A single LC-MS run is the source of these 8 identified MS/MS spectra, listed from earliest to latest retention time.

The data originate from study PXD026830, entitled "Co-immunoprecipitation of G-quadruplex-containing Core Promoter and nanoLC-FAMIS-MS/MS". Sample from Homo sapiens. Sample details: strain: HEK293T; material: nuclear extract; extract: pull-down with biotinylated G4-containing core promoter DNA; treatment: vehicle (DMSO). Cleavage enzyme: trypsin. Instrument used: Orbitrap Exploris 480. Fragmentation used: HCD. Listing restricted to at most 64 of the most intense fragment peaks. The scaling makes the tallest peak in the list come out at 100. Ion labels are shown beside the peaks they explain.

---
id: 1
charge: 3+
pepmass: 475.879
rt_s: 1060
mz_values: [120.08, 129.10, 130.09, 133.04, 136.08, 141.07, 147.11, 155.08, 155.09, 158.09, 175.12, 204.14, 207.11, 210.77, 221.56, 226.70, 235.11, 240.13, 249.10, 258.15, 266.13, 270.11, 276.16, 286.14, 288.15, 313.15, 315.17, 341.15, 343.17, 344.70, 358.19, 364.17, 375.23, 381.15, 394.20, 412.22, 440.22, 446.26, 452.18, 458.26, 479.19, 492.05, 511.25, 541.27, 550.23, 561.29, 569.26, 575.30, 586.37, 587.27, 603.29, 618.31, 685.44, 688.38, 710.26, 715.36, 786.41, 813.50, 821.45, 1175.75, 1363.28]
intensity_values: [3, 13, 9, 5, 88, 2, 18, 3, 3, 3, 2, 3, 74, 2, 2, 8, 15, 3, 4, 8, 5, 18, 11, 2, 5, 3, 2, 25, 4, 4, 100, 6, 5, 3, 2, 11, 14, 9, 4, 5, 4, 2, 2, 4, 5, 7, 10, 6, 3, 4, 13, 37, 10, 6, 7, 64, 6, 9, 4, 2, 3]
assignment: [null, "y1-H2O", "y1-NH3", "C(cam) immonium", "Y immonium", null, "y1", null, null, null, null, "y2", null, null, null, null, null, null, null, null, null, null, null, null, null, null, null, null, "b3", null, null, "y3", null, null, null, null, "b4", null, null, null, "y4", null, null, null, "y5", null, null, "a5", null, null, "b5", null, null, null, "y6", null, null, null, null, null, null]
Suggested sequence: GERPYIC[+57.0215]ADC[+57.0215]GK [near certain, 99%]
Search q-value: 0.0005
Observed mass: 1424.615 Da
Probably mixed in: YAPGDAVEK (2+, m/z 475.23): 235.11 = b2, 276.16 = y2, 375.23 = y3, 446.26 = y4, 561.29 = y5, 618.31 = y6, 715.36 = y7, 786.41 = y8

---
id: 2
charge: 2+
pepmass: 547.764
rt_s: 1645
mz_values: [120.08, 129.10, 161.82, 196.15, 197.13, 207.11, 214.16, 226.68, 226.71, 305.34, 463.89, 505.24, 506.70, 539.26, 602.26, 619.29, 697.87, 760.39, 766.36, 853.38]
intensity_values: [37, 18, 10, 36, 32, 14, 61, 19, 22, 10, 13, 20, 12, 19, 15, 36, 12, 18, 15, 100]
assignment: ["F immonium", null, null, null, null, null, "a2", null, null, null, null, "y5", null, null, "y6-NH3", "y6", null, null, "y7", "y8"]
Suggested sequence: QISFNGSEGR [very likely, 90%]
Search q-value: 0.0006
Observed mass: 1093.513 Da

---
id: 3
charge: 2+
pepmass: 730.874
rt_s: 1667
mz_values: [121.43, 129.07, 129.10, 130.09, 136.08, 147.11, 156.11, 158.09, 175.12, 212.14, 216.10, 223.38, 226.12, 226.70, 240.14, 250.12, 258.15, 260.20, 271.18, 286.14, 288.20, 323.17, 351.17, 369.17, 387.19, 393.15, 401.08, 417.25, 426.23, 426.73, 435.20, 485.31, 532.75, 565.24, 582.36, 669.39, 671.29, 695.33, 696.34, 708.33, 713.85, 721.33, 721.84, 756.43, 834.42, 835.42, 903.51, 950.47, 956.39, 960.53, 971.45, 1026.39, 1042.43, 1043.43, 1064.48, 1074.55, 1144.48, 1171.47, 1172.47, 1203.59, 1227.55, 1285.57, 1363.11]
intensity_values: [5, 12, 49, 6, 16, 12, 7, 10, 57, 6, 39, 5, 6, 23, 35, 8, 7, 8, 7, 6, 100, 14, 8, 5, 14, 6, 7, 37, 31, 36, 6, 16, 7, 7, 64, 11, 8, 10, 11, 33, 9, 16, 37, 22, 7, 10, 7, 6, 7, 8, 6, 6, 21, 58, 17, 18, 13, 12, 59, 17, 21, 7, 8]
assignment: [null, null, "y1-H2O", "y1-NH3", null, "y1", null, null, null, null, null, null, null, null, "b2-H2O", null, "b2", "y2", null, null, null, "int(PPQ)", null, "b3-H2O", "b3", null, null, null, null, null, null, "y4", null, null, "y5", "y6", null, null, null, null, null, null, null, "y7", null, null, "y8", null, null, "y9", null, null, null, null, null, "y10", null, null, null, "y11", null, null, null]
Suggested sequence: EKENGFSSPPQIK [near certain, 99%]
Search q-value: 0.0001
Observed mass: 1459.733 Da

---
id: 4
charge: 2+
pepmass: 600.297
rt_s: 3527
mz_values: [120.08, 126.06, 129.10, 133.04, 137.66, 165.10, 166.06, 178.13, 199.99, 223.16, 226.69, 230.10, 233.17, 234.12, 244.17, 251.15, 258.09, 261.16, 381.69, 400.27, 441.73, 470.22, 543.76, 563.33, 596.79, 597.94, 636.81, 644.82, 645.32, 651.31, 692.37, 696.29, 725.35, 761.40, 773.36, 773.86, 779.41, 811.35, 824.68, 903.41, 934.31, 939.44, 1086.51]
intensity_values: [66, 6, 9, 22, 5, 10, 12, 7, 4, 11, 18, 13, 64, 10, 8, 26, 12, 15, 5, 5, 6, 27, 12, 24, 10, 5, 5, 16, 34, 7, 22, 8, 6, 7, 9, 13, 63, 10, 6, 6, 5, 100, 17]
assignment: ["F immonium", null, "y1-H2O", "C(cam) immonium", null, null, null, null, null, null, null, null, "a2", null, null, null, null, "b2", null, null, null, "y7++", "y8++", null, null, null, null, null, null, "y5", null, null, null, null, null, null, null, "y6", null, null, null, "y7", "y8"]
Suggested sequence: LFKC[+57.0215]KEC[+57.0215]SK [very likely, 95%]
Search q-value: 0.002
Observed mass: 1198.579 Da

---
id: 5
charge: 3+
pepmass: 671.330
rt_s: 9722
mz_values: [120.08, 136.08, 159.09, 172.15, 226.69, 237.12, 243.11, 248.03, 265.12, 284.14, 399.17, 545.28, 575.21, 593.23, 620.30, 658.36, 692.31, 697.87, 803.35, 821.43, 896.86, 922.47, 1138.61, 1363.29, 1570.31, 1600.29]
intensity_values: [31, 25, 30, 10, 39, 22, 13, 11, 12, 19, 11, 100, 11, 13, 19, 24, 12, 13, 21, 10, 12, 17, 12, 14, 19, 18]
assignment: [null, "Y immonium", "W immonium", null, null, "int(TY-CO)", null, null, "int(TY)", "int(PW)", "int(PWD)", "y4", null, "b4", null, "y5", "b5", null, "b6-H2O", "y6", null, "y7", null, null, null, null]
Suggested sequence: QYWDVELGVTYIPWDK [very likely, 90%]
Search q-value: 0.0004
Observed mass: 2010.968 Da

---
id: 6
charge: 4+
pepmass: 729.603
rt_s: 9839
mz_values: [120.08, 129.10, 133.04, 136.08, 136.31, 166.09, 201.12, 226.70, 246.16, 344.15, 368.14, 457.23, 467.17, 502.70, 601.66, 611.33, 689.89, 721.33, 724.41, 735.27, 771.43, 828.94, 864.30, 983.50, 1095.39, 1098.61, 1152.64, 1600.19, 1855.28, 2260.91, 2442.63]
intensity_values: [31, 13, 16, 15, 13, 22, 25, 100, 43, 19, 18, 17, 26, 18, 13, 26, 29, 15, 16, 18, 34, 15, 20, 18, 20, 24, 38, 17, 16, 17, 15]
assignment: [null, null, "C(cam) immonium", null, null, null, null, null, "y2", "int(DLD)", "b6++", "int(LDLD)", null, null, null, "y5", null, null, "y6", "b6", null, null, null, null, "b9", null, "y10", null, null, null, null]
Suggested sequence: HHESEDEC[+57.0215]ALDLDLVTDLVLHIDAR [very likely, 90%]
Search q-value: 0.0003
Observed mass: 2914.383 Da

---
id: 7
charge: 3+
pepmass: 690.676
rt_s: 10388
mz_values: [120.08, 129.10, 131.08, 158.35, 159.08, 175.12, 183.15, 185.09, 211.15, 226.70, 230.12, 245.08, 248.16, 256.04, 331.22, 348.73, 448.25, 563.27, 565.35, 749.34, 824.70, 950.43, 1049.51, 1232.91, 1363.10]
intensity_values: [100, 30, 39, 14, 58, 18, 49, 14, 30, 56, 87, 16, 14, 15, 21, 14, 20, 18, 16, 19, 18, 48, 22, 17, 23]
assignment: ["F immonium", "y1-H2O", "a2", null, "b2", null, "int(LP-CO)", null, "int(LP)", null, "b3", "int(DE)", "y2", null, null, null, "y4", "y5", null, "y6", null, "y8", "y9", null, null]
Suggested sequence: SAALPIFSSFVSNWDEATK [very likely, 90%]
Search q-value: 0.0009
Observed mass: 2069.006 Da

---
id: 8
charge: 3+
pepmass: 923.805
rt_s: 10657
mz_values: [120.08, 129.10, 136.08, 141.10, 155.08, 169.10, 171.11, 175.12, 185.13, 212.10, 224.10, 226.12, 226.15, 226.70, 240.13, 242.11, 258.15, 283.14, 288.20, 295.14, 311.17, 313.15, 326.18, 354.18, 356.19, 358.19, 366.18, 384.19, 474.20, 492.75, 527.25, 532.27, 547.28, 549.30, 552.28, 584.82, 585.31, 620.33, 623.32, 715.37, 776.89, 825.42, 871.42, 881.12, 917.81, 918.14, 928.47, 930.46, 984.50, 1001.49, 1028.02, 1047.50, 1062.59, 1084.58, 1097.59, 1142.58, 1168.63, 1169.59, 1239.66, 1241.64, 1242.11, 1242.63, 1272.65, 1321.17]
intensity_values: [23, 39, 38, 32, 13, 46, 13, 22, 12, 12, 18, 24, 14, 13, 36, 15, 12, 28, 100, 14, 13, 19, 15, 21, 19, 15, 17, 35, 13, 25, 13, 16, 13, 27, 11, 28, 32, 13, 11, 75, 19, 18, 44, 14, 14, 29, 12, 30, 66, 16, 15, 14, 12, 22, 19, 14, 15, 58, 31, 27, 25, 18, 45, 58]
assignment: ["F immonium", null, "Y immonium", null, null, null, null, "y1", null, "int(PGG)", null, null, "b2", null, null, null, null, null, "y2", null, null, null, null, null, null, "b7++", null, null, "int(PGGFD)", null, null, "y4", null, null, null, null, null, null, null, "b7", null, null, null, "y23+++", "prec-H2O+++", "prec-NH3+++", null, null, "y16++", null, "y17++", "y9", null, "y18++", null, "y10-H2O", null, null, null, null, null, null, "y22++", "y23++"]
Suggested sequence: KPGGFDISLFYRDIISIAEDEDLR [very likely, 90%]
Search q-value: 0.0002
Observed mass: 2768.393 Da